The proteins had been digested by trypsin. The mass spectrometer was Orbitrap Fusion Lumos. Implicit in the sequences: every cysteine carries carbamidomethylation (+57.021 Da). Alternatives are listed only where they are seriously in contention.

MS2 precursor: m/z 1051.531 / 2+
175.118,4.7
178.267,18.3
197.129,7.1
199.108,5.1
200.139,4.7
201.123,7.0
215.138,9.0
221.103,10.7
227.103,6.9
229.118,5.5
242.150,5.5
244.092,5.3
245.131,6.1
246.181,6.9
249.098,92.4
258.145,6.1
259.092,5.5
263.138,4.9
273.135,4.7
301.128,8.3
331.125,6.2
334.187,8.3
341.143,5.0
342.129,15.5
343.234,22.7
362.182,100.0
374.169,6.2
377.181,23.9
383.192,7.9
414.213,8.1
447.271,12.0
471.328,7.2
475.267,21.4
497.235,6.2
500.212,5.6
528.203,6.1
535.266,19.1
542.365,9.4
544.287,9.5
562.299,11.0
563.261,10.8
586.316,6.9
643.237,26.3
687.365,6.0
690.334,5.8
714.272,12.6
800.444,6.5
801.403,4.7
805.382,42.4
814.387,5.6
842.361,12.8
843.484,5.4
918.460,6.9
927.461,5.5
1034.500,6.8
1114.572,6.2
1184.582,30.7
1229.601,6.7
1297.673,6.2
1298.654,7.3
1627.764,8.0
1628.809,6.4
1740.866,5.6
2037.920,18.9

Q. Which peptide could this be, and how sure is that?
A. [Gln->pyro-Glu]-QHLLSQDLPEDWDAKPVK, confident, 99%

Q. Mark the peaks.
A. {"int. PV": 197.129, "int. PE-CO": 199.108, "int. AK": 200.139, "int. LS": 201.123, "a2+": 221.103, "int. PE": 227.103, "int. DL": 229.118, "int. QD": 244.092, "y2+": 246.181, "b2+": 249.098, "int. SQD": 331.125, "a3+": 334.187, "int. PED": 342.129, "y3+": 343.234, "b3+": 362.182, "a4+": 447.271, "y4+": 471.328, "b4+": 475.267, "y9-H2O++": 535.266, "y5+": 542.365, "b5-H2O+": 544.287, "b5+": 562.299, "int. PEDWD": 643.237, "int. PEDWDA": 714.272, "b7+": 805.382, "y14++": 814.387, "y7+": 843.484, "b8+": 918.460, "y10+": 1184.582, "y11+": 1297.673, "y14+": 1627.764, "y15+": 1740.866}

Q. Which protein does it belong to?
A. protein disulfide-isomerase (g.27570, A0A1B6G600, Cuerna arida), residues 85 to 102.

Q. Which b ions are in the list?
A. b2, b3, b4, b5, b7 and b8.

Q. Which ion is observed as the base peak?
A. mz=362.182; ion=b3+; description=the first 3 residues (QHL), charge 1+